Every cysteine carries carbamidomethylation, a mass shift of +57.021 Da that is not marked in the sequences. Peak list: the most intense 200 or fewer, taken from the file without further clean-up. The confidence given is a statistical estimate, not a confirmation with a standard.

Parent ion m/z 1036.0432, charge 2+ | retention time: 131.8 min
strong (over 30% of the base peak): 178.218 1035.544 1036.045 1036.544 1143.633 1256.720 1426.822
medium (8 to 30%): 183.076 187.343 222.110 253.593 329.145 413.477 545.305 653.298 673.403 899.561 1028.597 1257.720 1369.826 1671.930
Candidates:
#1 AQEANMGLLDEILKQEIR (99%)
PTMs: none; Calculated monoisotopic mass: 2070.0779 Da; Bonds covered: 10 of 17; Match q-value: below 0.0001; Source protein: Alpha-aminoadipic semialdehyde synthase, mitochondrial (AASS, Q9UDR5); Protein positions: 115-132; Observed mass: 2070.072 Da; Residues whose order the peaks leave open: A1-E3, N5-M6, Q15-R18
Peak labels: [(545.305, "y4"), (673.403, "y5"), (899.561, "y7"), (1028.597, "y8"), (1143.633, "y9"), (1256.720, "y10"), (1369.826, "y11"), (1426.822, "y12"), (1671.930, "y14"), (329.145, "b3"), (183.076, "b2-NH3"), (1036.045, "parent++"), (1036.544, "parent++ iso1"), (1257.720, "y10 iso1")]

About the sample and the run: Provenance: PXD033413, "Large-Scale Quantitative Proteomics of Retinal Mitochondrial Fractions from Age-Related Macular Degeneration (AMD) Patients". Sample: Homo sapiens. The protease used was trypsin. Data were collected on Orbitrap Fusion Lumos.